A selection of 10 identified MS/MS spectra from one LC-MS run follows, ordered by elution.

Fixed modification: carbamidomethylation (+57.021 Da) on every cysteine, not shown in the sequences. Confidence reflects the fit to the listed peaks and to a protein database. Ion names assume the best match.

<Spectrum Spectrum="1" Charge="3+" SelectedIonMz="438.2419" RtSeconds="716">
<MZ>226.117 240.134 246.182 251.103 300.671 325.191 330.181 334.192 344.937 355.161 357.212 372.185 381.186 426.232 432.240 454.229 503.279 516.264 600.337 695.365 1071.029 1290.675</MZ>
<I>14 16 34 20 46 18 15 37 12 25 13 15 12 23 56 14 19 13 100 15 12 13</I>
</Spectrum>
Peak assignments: 246.182 y2; 503.279 y4; 600.337 y5; 300.671 y5^2+; 357.212 y3-H2O; 240.134 b2-H2O; 695.365 b6-H2O; 432.240 p-H2O^3+; 226.117 internal PQ; 355.161 internal PQE; 454.229 internal PQEV
Top candidate: EKKPETPQEVK
Reliability: high, 90%

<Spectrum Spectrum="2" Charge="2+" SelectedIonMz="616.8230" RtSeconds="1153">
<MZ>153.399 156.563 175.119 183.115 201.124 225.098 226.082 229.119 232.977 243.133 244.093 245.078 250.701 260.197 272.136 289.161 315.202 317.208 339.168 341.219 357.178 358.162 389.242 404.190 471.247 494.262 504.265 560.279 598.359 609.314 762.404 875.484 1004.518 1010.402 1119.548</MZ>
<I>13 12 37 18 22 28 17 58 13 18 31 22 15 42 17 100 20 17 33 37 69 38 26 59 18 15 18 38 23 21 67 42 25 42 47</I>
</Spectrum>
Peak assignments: 762.404 y6; 875.484 y7; 1004.518 y8; 1119.548 y9; 560.279 y9^2+; 229.119 b2; 358.162 b3; 471.247 b4; 494.262 y8-NH3^2+; 201.124 a2
Top candidate: IDELTEEQKK
Reliability: high, 90%

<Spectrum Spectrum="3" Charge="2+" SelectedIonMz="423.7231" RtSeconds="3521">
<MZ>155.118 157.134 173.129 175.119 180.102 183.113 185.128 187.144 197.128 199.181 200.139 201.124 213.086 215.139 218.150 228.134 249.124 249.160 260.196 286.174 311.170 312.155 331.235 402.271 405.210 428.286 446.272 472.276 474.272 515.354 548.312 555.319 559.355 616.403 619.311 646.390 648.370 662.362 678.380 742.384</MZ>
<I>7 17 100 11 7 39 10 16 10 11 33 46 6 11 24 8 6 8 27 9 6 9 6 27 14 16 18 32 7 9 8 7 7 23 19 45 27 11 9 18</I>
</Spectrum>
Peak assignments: 260.196 y2; 472.276 y4; 619.311 y5; 228.134 b2; 311.170 b3-CH4SO; 200.139 a2
Top candidate: NLM(ox)PDLK
Reliability: very high, 98%
Looks chimeric with: EVTLAIAK/2 at m/z 422.76, with 218.150 y2; 331.235 y3; 402.271 y4; 515.354 y5; 616.403 y6

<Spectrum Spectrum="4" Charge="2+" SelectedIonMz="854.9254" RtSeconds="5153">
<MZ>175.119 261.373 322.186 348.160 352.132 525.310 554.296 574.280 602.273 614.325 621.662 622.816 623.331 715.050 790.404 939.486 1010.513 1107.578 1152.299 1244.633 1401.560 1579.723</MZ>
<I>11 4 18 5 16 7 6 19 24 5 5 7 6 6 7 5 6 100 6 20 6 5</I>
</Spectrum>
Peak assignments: 175.119 y1; 939.486 y8; 1010.513 y9; 1107.578 y10; 554.296 y10^2+; 1244.633 y11; 622.816 y11^2+; 352.132 b3; 602.273 b5; 574.280 a5
Top candidate: YGMIHPAQSTTFTVR
Reliability: high, 90%

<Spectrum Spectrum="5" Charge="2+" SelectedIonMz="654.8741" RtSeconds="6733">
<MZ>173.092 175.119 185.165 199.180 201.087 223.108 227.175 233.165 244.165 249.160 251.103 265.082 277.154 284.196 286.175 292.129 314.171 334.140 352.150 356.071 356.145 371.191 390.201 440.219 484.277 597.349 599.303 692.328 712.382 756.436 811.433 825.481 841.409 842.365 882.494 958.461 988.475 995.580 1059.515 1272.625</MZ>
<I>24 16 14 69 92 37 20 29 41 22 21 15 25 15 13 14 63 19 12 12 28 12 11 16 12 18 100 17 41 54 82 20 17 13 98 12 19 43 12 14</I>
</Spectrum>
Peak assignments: 244.165 y2; 599.303 y5; 712.382 y6; 825.481 y7; 882.494 y8; 995.580 y9; 201.087 b2; 314.171 b3; 484.277 b5; 173.092 a2; 286.175 a3; 199.180 internal II-CO; 227.175 internal II; 284.196 internal IIG; 356.145 internal PEE
Top candidate: AEIIGIIPEEPK
Reliability: very high, 99%

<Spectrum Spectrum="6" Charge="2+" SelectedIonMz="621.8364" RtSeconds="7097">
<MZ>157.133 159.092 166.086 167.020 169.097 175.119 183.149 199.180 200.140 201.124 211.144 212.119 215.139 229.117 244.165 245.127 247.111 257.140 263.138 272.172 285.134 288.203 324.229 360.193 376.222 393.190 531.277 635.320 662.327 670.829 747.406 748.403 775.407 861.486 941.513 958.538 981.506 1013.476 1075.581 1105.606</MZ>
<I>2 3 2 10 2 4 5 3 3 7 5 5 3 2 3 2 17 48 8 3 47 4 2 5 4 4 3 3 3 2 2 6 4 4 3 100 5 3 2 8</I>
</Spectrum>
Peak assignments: 175.119 y1; 393.190 y3; 635.320 y5; 748.403 y6; 861.486 y7; 958.538 y8; 1105.606 y9; 285.134 b2; 941.513 y8-NH3; 257.140 a2; 183.149 internal PL-CO; 211.144 internal PL; 245.127 internal FP; 324.229 internal PLL
Top candidate: HFPLLLESMR
Reliability: very high, 99%

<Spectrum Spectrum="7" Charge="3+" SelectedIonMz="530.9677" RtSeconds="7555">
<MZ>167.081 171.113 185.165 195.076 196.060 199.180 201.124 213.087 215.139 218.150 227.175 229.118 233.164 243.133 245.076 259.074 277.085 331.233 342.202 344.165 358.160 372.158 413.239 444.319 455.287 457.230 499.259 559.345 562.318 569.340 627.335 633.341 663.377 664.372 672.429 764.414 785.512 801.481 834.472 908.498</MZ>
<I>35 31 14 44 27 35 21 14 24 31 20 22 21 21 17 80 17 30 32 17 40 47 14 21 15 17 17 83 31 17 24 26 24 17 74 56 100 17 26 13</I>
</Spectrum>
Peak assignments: 633.341 y5; 908.498 y7; 229.118 b2; 358.160 b3; 569.340 y5-CH4SO; 201.124 a2
Top candidate: IDEIIVFKPLTM(ox)R
Reliability: high, 90%
Looks chimeric with: VAVLEDVVTTGSSALK/3 at m/z 530.30, with 171.113 b2; 331.233 y3; 562.318 y6; 627.335 b6; 764.414 y8

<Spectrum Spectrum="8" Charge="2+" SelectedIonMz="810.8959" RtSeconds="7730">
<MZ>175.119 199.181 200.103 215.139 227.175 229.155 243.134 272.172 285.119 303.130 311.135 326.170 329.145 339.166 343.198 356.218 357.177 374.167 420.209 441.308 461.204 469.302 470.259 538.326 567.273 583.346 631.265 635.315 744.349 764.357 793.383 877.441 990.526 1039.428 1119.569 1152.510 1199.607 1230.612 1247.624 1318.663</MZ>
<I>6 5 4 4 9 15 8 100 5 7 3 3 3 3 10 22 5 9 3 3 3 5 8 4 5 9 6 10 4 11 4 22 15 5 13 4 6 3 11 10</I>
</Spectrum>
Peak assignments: 175.119 y1; 272.172 y2; 635.315 y5; 764.357 y6; 877.441 y7; 990.526 y8; 1119.569 y9; 1247.624 y10; 1318.663 y11; 303.130 b3; 374.167 b4; 631.265 b6; 744.349 b7; 285.119 b3-H2O; 199.181 internal IL-CO; 200.103 internal QA; 215.139 internal EI-CO; 227.175 internal IL; 243.134 internal EI; 311.135 internal AQE-H2O; 329.145 internal AQE; 356.218 internal EIL; 461.204 internal TFDP
Top candidate: SSQAQEILETFDPR
Reliability: very high, 99%

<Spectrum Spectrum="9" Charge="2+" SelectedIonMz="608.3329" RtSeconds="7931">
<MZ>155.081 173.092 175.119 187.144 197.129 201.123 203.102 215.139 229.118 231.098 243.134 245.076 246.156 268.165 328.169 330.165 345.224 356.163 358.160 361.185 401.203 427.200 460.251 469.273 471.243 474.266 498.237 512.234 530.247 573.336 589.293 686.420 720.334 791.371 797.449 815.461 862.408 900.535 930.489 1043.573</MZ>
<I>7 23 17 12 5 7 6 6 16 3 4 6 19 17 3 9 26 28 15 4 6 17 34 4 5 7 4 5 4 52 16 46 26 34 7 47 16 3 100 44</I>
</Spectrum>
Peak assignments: 175.119 y1; 345.224 y3; 460.251 y4; 573.336 y5; 686.420 y6; 815.461 y7; 930.489 y8; 1043.573 y9; 173.092 b2; 401.203 b4; 530.247 b5; 797.449 y7-H2O; 155.081 b2-H2O; 268.165 b3-H2O; 512.234 b5-H2O; 187.144 internal TL-CO; 197.129 internal TL-H2O; 201.123 internal LD-CO; 215.139 internal TL; 229.118 internal LD; 243.134 internal EL; 245.076 internal DE; 330.165 internal TLD; 358.160 internal LDE; 471.243 internal LDEL
Top candidate: ATLDELIDAVR
Reliability: very high, 99%

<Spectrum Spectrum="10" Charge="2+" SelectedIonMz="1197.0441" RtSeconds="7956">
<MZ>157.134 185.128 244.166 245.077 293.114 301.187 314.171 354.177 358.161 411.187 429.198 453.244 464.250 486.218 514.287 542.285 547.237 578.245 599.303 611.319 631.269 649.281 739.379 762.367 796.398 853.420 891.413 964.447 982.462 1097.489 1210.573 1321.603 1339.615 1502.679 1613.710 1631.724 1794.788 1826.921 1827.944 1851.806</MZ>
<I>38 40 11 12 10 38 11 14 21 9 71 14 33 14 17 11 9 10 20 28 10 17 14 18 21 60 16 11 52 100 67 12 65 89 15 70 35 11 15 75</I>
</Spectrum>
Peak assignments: 244.166 y2; 301.187 y3; 464.250 y4; 611.319 y5; 739.379 y7; 796.398 y8; 853.420 y9; 982.462 y10; 1097.489 y11; 1210.573 y12; 1339.615 y13; 1502.679 y14; 1631.724 y15; 1794.788 y16; 1851.806 y17; 185.128 b2; 314.171 b3; 429.198 b4; 542.285 b5; 599.303 b6; 762.367 b7; 891.413 b8; 964.447 y10-H2O; 1321.603 y13-H2O; 1613.710 y15-H2O; 411.187 b4-H2O; 157.134 a2; 514.287 a5; 245.077 internal ED; 293.114 internal YE; 358.161 internal IED
Top candidate: AIEDLGYEYEIDEGGGAFYGPK
Reliability: very high, 99%

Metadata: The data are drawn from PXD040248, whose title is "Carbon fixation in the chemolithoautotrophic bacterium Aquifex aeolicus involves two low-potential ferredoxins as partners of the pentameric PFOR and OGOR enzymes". The specimen is from Aquifex aeolicus. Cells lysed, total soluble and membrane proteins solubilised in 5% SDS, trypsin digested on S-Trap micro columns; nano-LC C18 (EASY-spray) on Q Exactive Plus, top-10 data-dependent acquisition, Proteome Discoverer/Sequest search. Experimental condition: strain: VF5; material: cells; medium: SME mineral medium with thiosulfate under H2/CO2; time: late exponential phase; extract: total protein extract (5% SDS), S-Trap digestion. Cleaved with trypsin. The technique used to fragment the peptides was HCD.